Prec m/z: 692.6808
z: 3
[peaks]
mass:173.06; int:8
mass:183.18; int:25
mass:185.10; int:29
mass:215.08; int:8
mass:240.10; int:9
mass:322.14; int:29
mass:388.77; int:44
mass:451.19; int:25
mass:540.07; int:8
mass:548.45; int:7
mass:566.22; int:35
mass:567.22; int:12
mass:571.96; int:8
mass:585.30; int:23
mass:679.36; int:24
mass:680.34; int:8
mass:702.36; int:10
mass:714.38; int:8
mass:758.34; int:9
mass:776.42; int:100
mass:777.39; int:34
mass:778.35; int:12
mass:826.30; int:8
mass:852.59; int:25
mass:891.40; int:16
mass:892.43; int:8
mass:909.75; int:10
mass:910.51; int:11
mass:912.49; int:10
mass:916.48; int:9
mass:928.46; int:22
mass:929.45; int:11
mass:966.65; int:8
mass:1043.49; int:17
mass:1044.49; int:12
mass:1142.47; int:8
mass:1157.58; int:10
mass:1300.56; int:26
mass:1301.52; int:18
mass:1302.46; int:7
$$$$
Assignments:
y(1)	185.10
y(2)	322.14
y(3)	451.19
y(4)	566.22
y(5)	679.36
y(6)	776.42
y(7)	891.40
y(14) 2+	852.59
y(15) 2+	909.75
y(16) 2+	966.65
b(6)	702.36
b(8)	912.49
b(12)	1300.56
y(6)-H2O	758.34
b(3)-H2O	240.10
y(6) 2+ or y(10) 3+	388.77
y(4) 13C	567.22
y(5) 13C	680.34
y(6) 13C	777.39
y(7) 13C	892.43
b(12) 13C	1301.52
Interpretation: GSLDYR(+10.01)PLTTADPIDEHR(+10.01), probability 99%
Modifications: a heavy SILAC label on R6 and a heavy SILAC label on R18; Formula: C76[13C]12H138N18[15N]8O31; Calculated mass: 2075.0187 Da; Matched intensity: 69%; From protein: Kinesin-like protein KIF2A (KIF2A, O00139); Species: Homo sapiens; Order taken from the database: G1-S2, Y5-R6, P7-L8, T9-A11

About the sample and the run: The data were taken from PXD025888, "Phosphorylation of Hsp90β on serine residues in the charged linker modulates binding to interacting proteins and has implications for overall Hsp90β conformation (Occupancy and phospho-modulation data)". Species: Homo sapiens. Spectrometer: Orbitrap Fusion. MS2 resolution: low (0.5 m/z tolerance).